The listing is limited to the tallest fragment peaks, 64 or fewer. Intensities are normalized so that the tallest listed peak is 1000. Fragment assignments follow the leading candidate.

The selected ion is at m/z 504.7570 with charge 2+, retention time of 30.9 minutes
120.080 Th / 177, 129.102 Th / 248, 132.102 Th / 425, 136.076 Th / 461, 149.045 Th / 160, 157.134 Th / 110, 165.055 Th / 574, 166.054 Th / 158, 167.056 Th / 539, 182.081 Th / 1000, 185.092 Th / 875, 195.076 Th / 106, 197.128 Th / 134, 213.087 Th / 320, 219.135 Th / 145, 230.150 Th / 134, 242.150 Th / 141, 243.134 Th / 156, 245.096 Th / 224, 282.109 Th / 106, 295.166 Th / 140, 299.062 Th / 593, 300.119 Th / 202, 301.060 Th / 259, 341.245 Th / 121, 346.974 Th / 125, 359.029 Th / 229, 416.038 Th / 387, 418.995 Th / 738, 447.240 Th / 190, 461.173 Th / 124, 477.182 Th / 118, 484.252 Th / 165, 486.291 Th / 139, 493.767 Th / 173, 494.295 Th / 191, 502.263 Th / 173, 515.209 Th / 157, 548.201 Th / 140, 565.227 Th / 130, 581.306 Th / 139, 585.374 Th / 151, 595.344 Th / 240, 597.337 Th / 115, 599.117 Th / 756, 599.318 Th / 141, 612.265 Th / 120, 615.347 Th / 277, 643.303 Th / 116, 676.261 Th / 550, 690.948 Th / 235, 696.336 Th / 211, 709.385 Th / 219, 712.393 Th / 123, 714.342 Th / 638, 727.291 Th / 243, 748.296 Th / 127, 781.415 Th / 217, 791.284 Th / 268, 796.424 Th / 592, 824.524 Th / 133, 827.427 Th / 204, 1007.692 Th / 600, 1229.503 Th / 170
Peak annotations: y1 +Y at 182.081, y2 +L at 295.166, y4 +KA at 494.295, y5 +T at 595.344, y6 +N at 709.385, y7 +S at 796.424, y8 2+ +P at 447.240, b2 +DP at 213.087, b3 +S at 300.119, b5 +NT at 515.209, b6 +K at 643.303, b7 +A at 714.342, b8 +L at 827.427, b2-H2O at 195.076, b3-H2O at 282.109, b7-H2O at 696.336, a2 at 185.092, int PSNTKA at 599.318, Imm-Y at 136.076
Likeliest peptide: DPSNTKALY
Match probability: 99%
Mods: none | Formula: C44H69N11O16 | Calculated mass: 1007.4924 Da | Precursor error: +7.0 ppm | Explained intensity: 35% | Source protein: Peptidyl-prolyl cis-trans isomerase D (PPID, Q08752) | Location: 303-311 | Taxon: Homo sapiens | Neutral mass: 1007.499 Da
Probable second peptide in the scan: M[Oxidation]PTDSQDSL, 2+, precursor 505.22. Ions: y1 at 132.102, y2 at 219.135, b2 at 245.096, b4 at 461.173, b5 at 548.201, b6 at 676.261, b7 at 791.284

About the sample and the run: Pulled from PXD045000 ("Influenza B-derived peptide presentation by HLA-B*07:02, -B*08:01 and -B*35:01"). The material is from Homo sapiens. Protease treatment was omitted before the peptides were measured. Mass spectrometer used: Q Exactive.